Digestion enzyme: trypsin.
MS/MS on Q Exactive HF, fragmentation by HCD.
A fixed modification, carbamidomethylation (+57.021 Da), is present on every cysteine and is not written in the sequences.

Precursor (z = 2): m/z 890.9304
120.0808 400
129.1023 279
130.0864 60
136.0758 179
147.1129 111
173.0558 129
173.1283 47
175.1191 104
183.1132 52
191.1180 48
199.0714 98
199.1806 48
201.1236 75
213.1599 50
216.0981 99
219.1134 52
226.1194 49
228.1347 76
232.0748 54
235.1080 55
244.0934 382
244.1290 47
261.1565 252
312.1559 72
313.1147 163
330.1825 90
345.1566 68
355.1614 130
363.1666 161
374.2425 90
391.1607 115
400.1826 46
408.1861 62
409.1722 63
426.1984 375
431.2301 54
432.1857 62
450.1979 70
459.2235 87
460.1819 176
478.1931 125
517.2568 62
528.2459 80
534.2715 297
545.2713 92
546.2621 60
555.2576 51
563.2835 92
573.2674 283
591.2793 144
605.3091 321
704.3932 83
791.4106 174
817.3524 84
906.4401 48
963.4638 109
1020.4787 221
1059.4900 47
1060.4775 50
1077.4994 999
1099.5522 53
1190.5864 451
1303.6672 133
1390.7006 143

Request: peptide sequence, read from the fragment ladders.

Taking the precursor at m/z 890.9304 with its charge of 2+, we get a neutral mass of 1779.846 Da.

Starting from water plus a proton (19.018), the y series reads from the C-terminus:
y1 147.1129: +128.0951 = K
y2 261.1565: +114.0436 = N
y3 374.2425: +113.0860 = L/I
y4 534.2715: +160.0290 = C(+57.02)
y5 605.3091: +71.0376 = A
y7 791.4106: +186.1015 = a gap (could be S + V, in either order)
y8 906.4401: +115.0295 = D
y9 963.4638: +57.0237 = G
y10 1020.4787: +57.0149 = G
y12 1190.5864: +170.1077 = a gap (could be A + V, or G + L/I, in either order)
y13 1303.6672: +113.0808 = L/I
y14 1390.7006: +87.0334 = S
Last y ion to MH+: 390.15 = residues left unassigned

b series, N-terminal residue first, counted from a proton (1.007):
b2 173.0558: +172.0485 = a gap (could be D + G, in either order)
b3 244.0934: +71.0376 = A
b4 391.1607: +147.0673 = F
b5 478.1931: +87.0324 = S
b6 591.2793: +113.0862 = L/I
b(n) 1077.4994: +486.2201 = residues left unassigned

Joining the ladders at b 1077.4994 and y 791.4106: 87.05 = S
Joining the ladders at b 1077.4994 and y 605.3091: 99.05 = V

Result: {172.0485}AFSL{170.1077}GGDSVACLNK, incomplete where a mass is shown. Each L may be isoleucine.

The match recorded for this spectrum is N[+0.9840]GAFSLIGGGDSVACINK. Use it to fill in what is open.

N[+0.9840]G accounts for the 172.0485 gap (calc. 172.048).
IG accounts for the 170.1077 gap (calc. 170.106).
The whole peptide comes to 1779.846 Da, against 1779.846 measured.

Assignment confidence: confident, 98%
Explained peaks: 120.08 -> immonium F, 129.10 -> y1-H2O, 130.09 -> y1-NH3, 147.11 -> y1, 173.06 -> b2, 173.13 -> internal SL-CO, 183.11 -> internal SL-H2O, 191.12 -> internal AF-CO, 201.12 -> internal SL, 216.10 -> a3, 219.11 -> internal AF, 228.13 -> internal IN, 232.07 -> internal AC, 235.11 -> internal FS, 244.09 -> b3, 244.13 -> y2-NH3, 261.16 -> y2, 363.17 -> a4, 374.24 -> y3, 391.16 -> b4, 450.20 -> a5, 460.18 -> b5-H2O, 478.19 -> b5, 534.27 -> y4, 563.28 -> a6, 573.27 -> b6-H2O, 591.28 -> b6, 605.31 -> y5, 791.41 -> y7, 906.44 -> y8, 963.46 -> y9, 1020.48 -> y10, 1077.50 -> b12, 1190.59 -> y12, 1303.67 -> y13, 1390.70 -> y14